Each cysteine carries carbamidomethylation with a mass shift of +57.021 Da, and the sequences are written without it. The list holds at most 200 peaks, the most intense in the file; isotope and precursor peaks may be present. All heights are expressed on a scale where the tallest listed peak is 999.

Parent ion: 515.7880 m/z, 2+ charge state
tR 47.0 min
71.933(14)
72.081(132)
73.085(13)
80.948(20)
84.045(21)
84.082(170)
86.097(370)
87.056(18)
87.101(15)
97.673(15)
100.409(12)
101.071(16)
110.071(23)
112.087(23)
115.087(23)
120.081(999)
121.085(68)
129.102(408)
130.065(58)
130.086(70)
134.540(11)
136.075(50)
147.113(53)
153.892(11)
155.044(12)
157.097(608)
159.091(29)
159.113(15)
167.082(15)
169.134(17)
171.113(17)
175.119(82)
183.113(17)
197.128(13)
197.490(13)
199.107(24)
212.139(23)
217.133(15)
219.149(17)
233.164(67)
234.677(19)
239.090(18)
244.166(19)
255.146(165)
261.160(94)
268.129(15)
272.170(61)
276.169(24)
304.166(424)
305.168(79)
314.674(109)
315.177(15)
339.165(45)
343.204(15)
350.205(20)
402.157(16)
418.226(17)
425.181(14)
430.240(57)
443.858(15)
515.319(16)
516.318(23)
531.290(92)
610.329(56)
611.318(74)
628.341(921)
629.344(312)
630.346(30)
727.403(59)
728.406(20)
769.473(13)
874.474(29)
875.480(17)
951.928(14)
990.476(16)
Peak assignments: y1 175.119, y2 272.170, y3 343.204, y4 430.240, y5 531.290, y6 628.341, y6 2+ 314.674, y7 727.403, y8 874.474, b1 157.097, b2 304.166, y2-NH3 255.146, y6-H2O 610.329, y6-NH3 611.318, a1 129.102, a2 276.169, int VP-CO 169.134, int PT-CO 171.113, int VP 197.128, int PT 199.107, imm(V) 72.081, imm(L/I) 86.097, imm(R-NH3) 112.087, imm(F) 120.081, imm(V) 13C 73.085, imm(L/I) 13C 87.101, imm(F) 13C 121.085, b2 13C 305.168, y6 2+ 13C 315.177, y6 13C 629.344, y6 13C2 630.346, y7 13C 728.406, y8 13C 875.480
Plausible peptides:
1. [Carbamyl]-LFVPTSAPR | 99%
Mods: carbamylation on the N-terminus
Cleavages seen: 8 of 8
Organism: Homo sapiens
Measured neutral mass: 1029.561 Da

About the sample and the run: Origin (species): Homo sapiens. The sample: material: lung tissue; clinical group: lung squamous cell carcinoma tumor; method: label-free LC-MS/MS, Q Exactive, basic reversed-phase fractionation; fraction: bRPLC fraction 11. Method used for fragmentation: HCD.